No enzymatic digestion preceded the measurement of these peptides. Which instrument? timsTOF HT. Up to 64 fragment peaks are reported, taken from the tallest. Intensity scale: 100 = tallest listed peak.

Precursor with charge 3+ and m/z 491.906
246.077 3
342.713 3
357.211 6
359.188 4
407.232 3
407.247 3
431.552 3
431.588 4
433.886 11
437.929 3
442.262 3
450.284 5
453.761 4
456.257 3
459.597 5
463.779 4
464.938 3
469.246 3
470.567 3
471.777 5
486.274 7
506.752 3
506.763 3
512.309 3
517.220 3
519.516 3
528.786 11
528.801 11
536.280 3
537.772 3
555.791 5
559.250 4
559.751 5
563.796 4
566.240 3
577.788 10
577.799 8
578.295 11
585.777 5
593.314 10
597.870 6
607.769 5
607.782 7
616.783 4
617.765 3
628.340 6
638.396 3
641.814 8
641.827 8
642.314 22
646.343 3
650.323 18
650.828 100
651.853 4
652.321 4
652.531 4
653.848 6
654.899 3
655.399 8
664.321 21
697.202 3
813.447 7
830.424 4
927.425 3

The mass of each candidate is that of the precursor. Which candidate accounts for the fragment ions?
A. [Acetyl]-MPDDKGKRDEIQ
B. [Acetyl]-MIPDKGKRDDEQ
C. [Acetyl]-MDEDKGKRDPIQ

Option C: [Acetyl]-MDEDKGKRDPIQ.

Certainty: 99%
Labelled peaks: 650.828 [y11++] | 642.314 [y11-NH3++] | 664.321 [b11++] | 528.786 [y9++] | 593.314 [y10++] | 641.827 [y11-H2O++] | 607.782 [b10++] | 813.447 [y7] | 357.211 [y3] | 628.340 [y5] | 559.751 [b9++ isotope] | 559.250 [b9++] | 407.232 [y7++]